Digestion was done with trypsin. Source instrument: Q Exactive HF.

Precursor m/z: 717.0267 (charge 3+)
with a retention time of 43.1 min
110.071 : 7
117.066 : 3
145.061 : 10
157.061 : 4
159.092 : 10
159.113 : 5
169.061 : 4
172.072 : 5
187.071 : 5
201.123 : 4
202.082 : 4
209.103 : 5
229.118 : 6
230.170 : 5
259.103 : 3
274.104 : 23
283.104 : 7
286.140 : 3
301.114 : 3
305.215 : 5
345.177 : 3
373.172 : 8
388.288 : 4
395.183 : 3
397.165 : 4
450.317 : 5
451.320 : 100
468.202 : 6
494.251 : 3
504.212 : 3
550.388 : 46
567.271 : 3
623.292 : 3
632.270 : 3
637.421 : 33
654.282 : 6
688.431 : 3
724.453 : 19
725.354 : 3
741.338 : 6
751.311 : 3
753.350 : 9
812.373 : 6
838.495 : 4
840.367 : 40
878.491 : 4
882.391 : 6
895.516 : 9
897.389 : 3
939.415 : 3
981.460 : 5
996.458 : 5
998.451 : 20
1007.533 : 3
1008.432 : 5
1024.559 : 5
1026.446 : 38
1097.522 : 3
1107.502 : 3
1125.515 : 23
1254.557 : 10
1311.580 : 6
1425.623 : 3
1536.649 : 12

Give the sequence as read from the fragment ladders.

The precursor m/z of 717.0267 at charge 3+ translates to a neutral mass of 2148.058 Da.

y-ion ladder, read starting at the C-terminus, from H2O plus a proton (19.018):
y1 451.320: +432.302 = K(+304.21)
y2 550.388: +99.068 = V
y3 637.421: +87.033 = S
y4 724.453: +87.032 = S
y5 838.495: +114.042 = N
y6 895.516: +57.021 = G
y7 1024.559: +129.043 = E
How far from the last y ion to MH+? 1124.51 = a gap of unknown composition

b series | from N-terminus | start H+ (1.007):
b2 145.061: +144.054 = a gap that may be G + S (this step gives no order)
b3 274.104: +129.043 = E
b4 373.172: +99.068 = V
b5 504.212: +131.040 = M
b6 632.270: +128.058 = Q
b8 840.367: +208.097 = a gap that may be A + H (this step gives no order)
b9 1026.446: +186.079 = W
b10 1125.515: +99.069 = V
b11 1254.557: +129.042 = E
b12 1311.580: +57.023 = G
b13 1425.623: +114.043 = N

Putting the steps together: (144.054 Da)EVMQ(208.097 Da)WVEGNSSVK(+304.21). This is not a full sequence.

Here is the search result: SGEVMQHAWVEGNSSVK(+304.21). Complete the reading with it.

- SG: calculated 144.053, observed 144.054
- HA: calculated 208.096, observed 208.097
Whole peptide: calculated 2148.059 Da, measured 2148.058.

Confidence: confident
Peak labels: 451.320 y1; 550.388 y2; 840.367 b8; 1026.446 b9; 637.421 y3; 274.104 b3; 1125.515 b10; 998.451 a9; 724.453 y4; 1254.557 b11; 145.061 b2; 159.092 Imm-W; 895.516 y6; 373.172 b4; 110.071 Imm-H; 283.104 EGN-H2O internal; 812.373 a8; 468.202 MQHA internal; 229.118 EV internal; 1311.580 b12; 1008.432 b9-H2O; 1024.559 y7; 187.071 GE internal; 172.072 GN internal; 209.103 HA internal; 305.215 intact tag; 202.082 NS internal; 169.061 GE-H2O internal; 878.491 y6-NH3; 838.495 y5; 397.165 MQH internal; 201.123 EV-CO internal; 1097.522 a10; 1007.533 y7-NH3; 117.066 a2; 286.140 GEV internal; 259.103 GNS internal; 301.114 EGN internal; 395.183 HAW internal; 632.270 b6; 345.177 a4; 504.212 b5; 494.251 HAWV internal; 1107.502 b10-H2O; 1425.623 b13